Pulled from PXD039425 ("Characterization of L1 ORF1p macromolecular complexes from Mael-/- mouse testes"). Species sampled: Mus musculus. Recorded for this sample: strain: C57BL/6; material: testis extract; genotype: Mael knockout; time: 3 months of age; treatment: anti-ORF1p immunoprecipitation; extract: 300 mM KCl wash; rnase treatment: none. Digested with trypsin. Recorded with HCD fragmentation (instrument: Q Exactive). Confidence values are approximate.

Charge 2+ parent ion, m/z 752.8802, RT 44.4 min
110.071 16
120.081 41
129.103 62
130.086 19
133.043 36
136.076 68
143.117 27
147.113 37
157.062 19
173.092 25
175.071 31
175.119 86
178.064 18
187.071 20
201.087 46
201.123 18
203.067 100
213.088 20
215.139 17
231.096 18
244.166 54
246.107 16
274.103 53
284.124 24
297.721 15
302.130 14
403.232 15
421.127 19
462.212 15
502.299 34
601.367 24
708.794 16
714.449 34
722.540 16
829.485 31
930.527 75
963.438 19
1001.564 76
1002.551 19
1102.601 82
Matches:
- SDAETATDLVVLDR 99%
PTMs: none | Molecular formula: C62H105N17O26 | Bond coverage: 11 of 13 | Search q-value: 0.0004 | Protein's organism: Mus musculus | Measured neutral mass: 1503.746 Da | Order not fixed by the main ion series: S1-D2, L12-D13
Annotation:
- 203.067: b2
- 175.119: y1
- 1102.601: y10
- 1001.564: y9
- 930.527: y8
- 274.103: b3
- 201.087: internal-AE
- 502.299: y4
- 714.449: y6
- 829.485: y7
- 175.071: a2
- 173.092: internal-TA
- 601.367: y5
- 187.071: internal-DA
- 213.088: internal-ET-18
- 231.096: internal-ET
- 246.107: a3
- 403.232: y3